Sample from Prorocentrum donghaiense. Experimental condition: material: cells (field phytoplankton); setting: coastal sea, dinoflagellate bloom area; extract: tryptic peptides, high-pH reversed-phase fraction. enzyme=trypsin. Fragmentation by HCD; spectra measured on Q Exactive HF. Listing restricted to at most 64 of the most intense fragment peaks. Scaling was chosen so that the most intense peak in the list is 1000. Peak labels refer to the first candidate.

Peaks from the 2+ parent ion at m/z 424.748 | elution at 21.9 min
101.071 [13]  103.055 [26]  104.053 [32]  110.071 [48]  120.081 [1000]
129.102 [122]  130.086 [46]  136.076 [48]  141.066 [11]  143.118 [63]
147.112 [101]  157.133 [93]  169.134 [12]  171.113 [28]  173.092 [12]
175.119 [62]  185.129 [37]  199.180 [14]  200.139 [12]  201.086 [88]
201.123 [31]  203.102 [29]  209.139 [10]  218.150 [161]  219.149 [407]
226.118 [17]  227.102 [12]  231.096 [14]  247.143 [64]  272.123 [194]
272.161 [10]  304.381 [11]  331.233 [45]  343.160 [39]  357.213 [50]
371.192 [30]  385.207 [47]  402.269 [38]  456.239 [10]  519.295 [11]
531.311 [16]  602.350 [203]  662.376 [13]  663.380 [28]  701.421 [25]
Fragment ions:
| m/z | ion |
|---|---|
| 147.112 | y1 |
| 218.150 | y2 |
| 331.233 | y3 |
| 402.269 | y4 |
| 531.311 | y5 |
| 602.350 | y6 |
| 701.421 | y7 |
| 247.143 | b2 |
| 129.102 | y1-H2O |
| 130.086 | y1-NH3 |
| 200.139 | y2-H2O |
| 201.123 | y2-NH3 |
| 219.149 | a2 |
| 143.118 | internal-VA-CO |
| 157.133 | internal-AI-CO |
| 171.113 | internal-VA |
| 173.092 | internal-AE-CO |
| 185.129 | internal-AI |
| 201.086 | internal-AE |
| 272.123 | internal-AEA |
| 371.192 | internal-VAEA |
| 385.207 | internal-AEAI |
| 120.081 | imm F |
First choice: FVAEAIAK - 0.99
Modifications: none
Chemical formula: C40H65N9O11
Theoretical neutral mass: 847.4804 Da
Backbone bonds with an ion: 7 of 7
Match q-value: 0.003
Protein match: GDP-L-fucose synthase (PCOR1329_LOCUS82281, A0ABN9Y4F7)
Position in protein: 249-256
Neutral mass: 847.481 Da
Order not shown by the fragments: none